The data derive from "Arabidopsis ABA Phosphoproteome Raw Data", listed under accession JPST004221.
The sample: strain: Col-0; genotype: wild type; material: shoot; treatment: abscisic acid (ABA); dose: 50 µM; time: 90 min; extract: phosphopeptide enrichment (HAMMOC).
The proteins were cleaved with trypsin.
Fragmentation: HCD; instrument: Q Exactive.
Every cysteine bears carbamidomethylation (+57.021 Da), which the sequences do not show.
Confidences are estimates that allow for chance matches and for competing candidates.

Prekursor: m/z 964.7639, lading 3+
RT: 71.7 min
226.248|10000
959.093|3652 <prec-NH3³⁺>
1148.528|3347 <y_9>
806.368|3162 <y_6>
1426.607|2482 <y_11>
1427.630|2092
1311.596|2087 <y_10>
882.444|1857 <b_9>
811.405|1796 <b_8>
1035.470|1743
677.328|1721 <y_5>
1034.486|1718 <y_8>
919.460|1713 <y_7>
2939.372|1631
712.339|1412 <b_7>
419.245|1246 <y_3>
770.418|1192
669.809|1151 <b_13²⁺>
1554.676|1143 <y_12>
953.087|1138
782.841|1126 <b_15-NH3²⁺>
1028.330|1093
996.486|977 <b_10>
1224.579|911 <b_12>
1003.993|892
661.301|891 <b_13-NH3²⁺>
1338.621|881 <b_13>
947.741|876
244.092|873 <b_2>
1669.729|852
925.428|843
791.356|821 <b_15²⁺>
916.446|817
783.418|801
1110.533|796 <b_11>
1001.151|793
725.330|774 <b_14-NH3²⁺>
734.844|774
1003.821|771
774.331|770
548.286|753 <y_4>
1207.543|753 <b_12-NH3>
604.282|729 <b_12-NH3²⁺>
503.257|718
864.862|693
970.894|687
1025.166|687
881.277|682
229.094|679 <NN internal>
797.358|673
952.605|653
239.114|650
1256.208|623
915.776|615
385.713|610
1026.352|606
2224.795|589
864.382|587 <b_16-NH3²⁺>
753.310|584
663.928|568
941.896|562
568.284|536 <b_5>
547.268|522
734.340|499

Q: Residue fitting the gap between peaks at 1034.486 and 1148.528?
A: Peak-to-peak difference 114.042; matches asparagine (N), residue mass 114.043.

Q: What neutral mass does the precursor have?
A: That works out to 2891.270 Da: (m/z − 1.00728) × 3.

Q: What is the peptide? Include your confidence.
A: QDRPAGSVANNNNQDYNDIEEEMIR 0.99

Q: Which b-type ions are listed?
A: b2, b5, b7, b8, b9, b10, b11, b12, b13 and b15.

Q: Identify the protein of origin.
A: Plant UBX domain-containing protein 8 (PUX8, F4JPR7), residues 180 to 204; it is shared, with other genes numbering 5.

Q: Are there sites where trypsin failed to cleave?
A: None present.